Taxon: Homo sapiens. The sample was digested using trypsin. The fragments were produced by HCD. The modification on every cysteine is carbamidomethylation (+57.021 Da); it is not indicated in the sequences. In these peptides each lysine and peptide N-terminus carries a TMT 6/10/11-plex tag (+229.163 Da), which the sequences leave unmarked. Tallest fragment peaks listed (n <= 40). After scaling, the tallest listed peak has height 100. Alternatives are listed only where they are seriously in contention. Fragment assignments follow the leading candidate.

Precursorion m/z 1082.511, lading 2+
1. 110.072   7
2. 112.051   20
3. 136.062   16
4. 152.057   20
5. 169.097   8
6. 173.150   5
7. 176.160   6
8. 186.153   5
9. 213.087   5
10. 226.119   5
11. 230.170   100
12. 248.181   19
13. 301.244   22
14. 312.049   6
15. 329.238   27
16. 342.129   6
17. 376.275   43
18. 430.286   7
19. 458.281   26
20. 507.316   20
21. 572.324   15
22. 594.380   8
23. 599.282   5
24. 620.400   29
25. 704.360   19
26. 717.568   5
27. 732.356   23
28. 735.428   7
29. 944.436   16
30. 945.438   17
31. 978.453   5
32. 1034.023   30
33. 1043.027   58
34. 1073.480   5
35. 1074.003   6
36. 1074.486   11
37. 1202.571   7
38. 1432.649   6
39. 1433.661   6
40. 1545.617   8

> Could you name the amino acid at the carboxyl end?
Lysine, K.

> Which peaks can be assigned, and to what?
internal PD (213.09), whole tag (230.17), a1 (301.24), b1 (329.24), internal PDE (342.13), y1 (376.28), a2 (430.29), b2 (458.28), y2 (507.32), b3 (572.32), y3 (620.40), a4 (704.36), b4 (732.36), y4 (735.43), b6 (944.44), b6 13C (945.44), y5 (978.45), b7 (1073.48), p-NH3(2+) (1074.00), y7-H2O (1202.57)

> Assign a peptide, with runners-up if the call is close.
* VENCPDELY[Phospho]DIMK	secure

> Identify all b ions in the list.
b1, b2, b3, b4, b6 and b7.